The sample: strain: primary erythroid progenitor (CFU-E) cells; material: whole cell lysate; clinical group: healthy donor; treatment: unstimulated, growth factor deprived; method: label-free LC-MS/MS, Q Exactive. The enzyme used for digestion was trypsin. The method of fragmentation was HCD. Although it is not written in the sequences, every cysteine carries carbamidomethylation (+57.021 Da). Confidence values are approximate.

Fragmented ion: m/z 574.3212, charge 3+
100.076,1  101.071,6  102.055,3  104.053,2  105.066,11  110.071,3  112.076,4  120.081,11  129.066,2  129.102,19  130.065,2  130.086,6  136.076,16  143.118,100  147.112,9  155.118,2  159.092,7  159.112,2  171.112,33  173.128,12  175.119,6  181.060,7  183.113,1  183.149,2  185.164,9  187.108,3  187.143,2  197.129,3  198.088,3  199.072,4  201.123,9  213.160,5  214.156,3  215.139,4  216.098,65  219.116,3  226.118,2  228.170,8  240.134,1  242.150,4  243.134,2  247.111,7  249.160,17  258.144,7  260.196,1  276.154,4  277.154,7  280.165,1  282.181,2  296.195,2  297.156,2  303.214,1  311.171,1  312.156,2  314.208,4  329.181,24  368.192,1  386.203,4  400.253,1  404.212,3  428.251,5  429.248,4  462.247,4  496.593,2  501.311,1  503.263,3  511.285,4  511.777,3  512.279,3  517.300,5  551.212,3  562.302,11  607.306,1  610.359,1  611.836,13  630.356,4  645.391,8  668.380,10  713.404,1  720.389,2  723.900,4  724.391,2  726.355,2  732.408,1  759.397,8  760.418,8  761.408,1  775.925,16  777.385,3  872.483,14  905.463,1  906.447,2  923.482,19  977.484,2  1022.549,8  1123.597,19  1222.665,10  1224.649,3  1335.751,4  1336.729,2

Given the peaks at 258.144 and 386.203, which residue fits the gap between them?
The match is glutamine (Q): gap 128.059, residue mass 128.059.

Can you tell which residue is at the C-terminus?
K (lysine).

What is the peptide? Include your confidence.
AVSQIVTVYDKLQEK (confidence 0.99)

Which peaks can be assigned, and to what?
101.07 imm Q; 102.06 imm E; 129.10 y1-H2O; 130.09 y1-NH3; 136.08 imm Y; 143.12 a2; 147.11 y1; 159.11 internal VS-CO; 171.11 b2; 173.13 internal VT-CO; 183.11 internal VT-H2O; 185.16 internal IV-CO; 187.11 internal VS; 198.09 internal SQ-H2O; 201.12 internal VT; 213.16 internal IV; 214.16 internal QI-CO; 216.10 internal SQ; 240.13 b3-H2O; 242.15 internal QI; 258.14 b3; 276.15 y2; 296.20 internal IVT-H2O; 311.17 internal SQI-H2O; 314.21 internal IVT; 329.18 internal SQI; 368.19 b4-H2O; 386.20 b4; 404.21 y3; 428.25 internal VSQI; 462.25 y7^2+; 503.26 y8-NH3^2+; 511.78 y8^2+; 512.28 y8^2+ M+1; 517.30 y4; 562.30 y9^2+; 611.84 y10^2+; 645.39 y5; 668.38 y11^2+; 723.90 y12-NH3^2+; 732.41 y12^2+; 760.42 y6; 775.93 y13^2+; 905.46 y7-H2O; 906.45 y7-NH3; 923.48 y7; 1022.55 y8; 1123.60 y9; 1222.67 y10; 1335.75 y11